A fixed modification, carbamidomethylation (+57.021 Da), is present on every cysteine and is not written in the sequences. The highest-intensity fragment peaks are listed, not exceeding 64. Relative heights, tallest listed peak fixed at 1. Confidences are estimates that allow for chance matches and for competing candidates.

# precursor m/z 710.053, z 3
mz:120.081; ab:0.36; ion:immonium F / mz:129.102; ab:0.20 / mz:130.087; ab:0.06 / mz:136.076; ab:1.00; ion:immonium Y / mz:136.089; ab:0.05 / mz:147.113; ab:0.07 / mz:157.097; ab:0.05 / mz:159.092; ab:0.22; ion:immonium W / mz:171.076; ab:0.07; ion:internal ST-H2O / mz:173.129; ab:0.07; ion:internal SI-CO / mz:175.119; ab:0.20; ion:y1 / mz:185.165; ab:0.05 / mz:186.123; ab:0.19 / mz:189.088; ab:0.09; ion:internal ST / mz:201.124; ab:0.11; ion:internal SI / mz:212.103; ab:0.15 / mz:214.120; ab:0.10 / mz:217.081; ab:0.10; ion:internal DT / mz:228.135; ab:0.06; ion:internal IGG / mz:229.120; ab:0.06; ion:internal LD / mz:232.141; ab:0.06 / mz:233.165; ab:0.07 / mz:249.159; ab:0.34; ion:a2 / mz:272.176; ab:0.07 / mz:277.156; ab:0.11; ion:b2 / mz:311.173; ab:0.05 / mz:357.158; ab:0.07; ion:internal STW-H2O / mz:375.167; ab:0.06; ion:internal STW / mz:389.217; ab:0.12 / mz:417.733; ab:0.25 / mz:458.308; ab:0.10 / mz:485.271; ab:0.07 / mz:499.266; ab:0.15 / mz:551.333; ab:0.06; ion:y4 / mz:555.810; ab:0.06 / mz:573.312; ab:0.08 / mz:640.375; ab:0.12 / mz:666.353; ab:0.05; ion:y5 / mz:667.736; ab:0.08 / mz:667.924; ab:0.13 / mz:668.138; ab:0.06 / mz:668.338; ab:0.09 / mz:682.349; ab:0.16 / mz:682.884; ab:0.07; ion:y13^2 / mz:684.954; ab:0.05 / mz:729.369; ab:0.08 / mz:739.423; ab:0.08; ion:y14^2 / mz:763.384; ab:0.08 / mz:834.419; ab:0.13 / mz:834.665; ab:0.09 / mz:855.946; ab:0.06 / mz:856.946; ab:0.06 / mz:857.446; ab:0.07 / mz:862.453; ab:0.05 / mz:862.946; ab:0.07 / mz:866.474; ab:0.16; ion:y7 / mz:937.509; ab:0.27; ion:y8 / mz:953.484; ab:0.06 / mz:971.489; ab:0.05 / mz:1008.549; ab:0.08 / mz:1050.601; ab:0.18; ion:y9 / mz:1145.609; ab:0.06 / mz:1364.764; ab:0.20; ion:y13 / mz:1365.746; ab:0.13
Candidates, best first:
1. LYSTWIGGSILASLDTFKR, near certain, 99%
Chemical formula: C99H154N24O28; Theoretical neutral mass: 2127.1364 Da; Backbone bonds with an ion: 9 of 18; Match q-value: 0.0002; Residues the ladder does not order: L1-Y2, S3-W5, G7-I10, S13-L14, T16-K18

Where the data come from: The digesting enzyme was trypsin. Instrument: Q Exactive HF.